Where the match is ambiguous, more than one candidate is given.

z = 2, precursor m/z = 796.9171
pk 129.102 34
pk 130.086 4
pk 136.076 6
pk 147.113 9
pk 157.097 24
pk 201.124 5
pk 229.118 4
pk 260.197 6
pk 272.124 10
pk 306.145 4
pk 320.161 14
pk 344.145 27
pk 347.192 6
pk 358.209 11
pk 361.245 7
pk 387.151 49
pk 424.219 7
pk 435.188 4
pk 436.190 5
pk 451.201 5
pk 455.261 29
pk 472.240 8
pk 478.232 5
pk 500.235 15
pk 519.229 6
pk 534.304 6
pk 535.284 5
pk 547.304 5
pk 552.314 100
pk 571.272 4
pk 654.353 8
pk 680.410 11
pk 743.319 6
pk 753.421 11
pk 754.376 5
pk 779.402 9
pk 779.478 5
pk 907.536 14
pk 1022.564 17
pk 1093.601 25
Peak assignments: 147.113 -> y1; 358.209 -> y3; 455.261 -> y4; 552.314 -> y5; 680.410 -> y6; 779.478 -> y7; 907.536 -> y9; 1022.564 -> y10; 1093.601 -> y11; 547.304 -> y11^2+; 157.097 -> b1; 272.124 -> b2; 387.151 -> b3; 500.235 -> b4; 571.272 -> b5; 743.319 -> b7; 130.086 -> y1-NH3; 535.284 -> y5-NH3; 129.102 -> a1; 472.240 -> a4; 201.124 -> internal-DI-CO; 229.118 -> internal-DI; 344.145 -> internal-DDI
Potential peptides:
  [Carbamyl]-IDDIADGAVKPPPNK - high
Mods: carbamylation on the N-terminus
Theoretical neutral mass: 1591.8206 Da
Error: -0.6 ppm
Backbone bonds with an ion: 13 of 14
Taxon: Homo sapiens

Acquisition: Sample species: Homo sapiens. Recorded for this sample: clinical group: histologically normal; time: adult; material: CD4+ T cells; extract: basic reversed-phase peptide fractionation; method: basic reversed-phase fractionation, LTQ Orbitrap Elite; fraction: 16. The digesting enzyme was trypsin. How were the ions fragmented? By HCD.